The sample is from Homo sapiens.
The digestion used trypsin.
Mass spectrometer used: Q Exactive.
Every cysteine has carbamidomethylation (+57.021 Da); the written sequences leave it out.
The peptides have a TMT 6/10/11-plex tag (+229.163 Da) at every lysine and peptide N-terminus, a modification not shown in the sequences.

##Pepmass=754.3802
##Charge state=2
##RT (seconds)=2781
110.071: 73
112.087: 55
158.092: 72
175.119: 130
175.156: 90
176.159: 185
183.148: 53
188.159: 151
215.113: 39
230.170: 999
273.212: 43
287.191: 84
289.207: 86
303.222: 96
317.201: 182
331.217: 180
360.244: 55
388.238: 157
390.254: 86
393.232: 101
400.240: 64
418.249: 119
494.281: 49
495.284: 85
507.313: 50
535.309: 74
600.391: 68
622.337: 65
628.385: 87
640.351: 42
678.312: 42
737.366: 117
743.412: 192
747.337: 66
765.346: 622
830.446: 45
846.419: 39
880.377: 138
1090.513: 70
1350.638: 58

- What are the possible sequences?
  TSPLN(+0.98)SSGSSQGR
Est. probability: 0.99

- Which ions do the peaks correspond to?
  immonium R-NH3 112.09
y1-NH3 158.09
y1 175.12
y2-NH3 215.11
intact tag 230.17
a1 303.22
b1 331.22
a2 390.25
b2-H2O 400.24
b2 418.25
a4 600.39
b4 628.39
y7 678.31
b5 743.41
y8-H2O 747.34
y8 765.35
b6 830.45
y9 880.38
y11 1090.51

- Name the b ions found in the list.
  b1, b2, b4, b5 and b6.

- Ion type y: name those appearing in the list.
  y1, y7, y8, y9 and y11.

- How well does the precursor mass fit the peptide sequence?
  theoretical_mz=754.3811; error=-1.2 ppm.

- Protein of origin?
  Poly(A) polymerase alpha (PAPOLA, P51003), residues 544 to 556.